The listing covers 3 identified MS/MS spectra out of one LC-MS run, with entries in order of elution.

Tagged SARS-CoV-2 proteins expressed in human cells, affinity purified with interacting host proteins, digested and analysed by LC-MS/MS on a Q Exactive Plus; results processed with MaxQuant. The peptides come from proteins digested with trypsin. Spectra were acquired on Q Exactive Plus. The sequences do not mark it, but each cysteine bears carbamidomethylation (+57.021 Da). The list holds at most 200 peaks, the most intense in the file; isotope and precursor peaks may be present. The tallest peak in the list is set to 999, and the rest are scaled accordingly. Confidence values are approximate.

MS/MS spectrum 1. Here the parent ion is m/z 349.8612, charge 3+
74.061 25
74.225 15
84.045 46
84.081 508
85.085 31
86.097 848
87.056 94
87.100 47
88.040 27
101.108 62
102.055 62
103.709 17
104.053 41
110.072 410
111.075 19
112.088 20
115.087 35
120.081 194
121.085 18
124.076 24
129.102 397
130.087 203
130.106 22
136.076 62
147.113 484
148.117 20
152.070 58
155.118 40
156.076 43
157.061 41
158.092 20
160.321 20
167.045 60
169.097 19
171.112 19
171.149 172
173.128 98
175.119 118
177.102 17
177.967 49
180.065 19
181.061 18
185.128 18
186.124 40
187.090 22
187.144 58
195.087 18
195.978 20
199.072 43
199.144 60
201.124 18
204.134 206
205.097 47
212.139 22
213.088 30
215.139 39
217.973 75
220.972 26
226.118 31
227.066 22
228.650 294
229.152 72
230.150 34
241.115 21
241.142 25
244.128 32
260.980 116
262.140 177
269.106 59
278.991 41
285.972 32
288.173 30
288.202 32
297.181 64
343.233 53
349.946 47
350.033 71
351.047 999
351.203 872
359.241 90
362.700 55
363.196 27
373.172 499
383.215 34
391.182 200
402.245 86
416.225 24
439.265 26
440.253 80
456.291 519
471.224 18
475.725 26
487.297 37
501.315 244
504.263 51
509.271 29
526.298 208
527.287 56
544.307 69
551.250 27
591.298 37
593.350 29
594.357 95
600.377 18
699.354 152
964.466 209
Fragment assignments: 147.113 [y1]; 74.061 [y1^2]; 262.140 [y2]; 391.182 [y3]; 504.263 [y4]; 591.298 [y5]; 230.150 [b2]; 343.233 [b3]; 544.307 [b5]; 129.102 [y1-H2O]; 130.087 [y1-NH3]; 244.128 [y2-H2O]; 373.172 [y3-H2O]; 187.090 [y3-H2O^2]; 212.139 [b2-H2O]; 439.265 [b4-H2O]; 440.253 [b4-NH3]; 526.298 [b5-H2O]; 527.287 [b5-NH3]; 101.108 [a1]; 84.045 [Imm-E-H2O]; 84.081 [Imm-K-NH3]; 86.097 [Imm-L/I]; 87.056 [Imm-N]; 88.040 [Imm-D]; 102.055 [Imm-E]; 85.085 [Imm-K-NH3+i]; 87.100 [Imm-L/I+i]; 130.106 [y1-H2O+i]; 148.117 [y1+i]
Candidate: KTLNSLEDK
ID confidence: 99%
Also possible: nothing close

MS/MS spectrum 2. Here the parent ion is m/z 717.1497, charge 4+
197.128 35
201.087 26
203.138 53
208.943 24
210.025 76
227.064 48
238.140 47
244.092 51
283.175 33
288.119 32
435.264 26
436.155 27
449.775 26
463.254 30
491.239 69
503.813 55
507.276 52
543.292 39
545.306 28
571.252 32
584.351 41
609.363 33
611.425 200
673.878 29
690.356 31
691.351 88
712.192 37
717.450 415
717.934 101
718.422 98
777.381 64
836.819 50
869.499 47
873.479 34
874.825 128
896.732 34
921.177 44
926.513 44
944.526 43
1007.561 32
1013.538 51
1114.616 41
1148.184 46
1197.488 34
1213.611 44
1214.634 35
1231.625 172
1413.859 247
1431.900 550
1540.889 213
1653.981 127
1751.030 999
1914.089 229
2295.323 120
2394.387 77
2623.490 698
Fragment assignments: 491.239 [y4]; 691.351 [y6]; 1540.889 [y14]; 1653.981 [y15]; 1751.030 [y16]; 584.351 [y16^3]; 1914.089 [y17]; 2295.323 [y21]; 1148.184 [y21^2]; 2394.387 [y22]; 836.819 [y23^3]; 874.825 [y24^3]; 244.092 [b2]; 571.252 [b5]; 227.064 [b2-NH3]; 283.175 [internal GPK]
Candidate: DQNNVGPKVYPIILRLGSPLSLNMAR
ID confidence: 90%
Also possible: nothing close

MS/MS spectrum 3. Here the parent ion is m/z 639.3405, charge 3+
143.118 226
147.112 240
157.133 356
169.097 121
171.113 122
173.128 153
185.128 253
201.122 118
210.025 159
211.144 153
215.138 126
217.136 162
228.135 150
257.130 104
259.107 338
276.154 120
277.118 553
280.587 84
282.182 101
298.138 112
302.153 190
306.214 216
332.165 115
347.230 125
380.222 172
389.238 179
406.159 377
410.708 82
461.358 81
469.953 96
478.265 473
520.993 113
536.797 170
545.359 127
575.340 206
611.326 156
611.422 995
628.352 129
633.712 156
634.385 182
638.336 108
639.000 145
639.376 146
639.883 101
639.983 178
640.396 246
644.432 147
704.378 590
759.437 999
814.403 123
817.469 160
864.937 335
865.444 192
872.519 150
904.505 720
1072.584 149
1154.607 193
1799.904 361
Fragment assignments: 147.112 [y1]; 276.154 [y2]; 389.238 [y3]; 575.340 [y5]; 704.378 [y6]; 817.469 [y7]; 904.505 [y8]; 1072.584 [y10]; 536.797 [y10^2]; 171.113 [b2]; 302.153 [b3]; 628.352 [b6]; 864.937 [y16-NH3^2]; 611.326 [b6-NH3]; 143.118 [a2]; 865.444 [y16-NH3^2+i]
Candidate: GLMLNVTDPASIESVLEK
ID confidence: 99%
Also possible: nothing close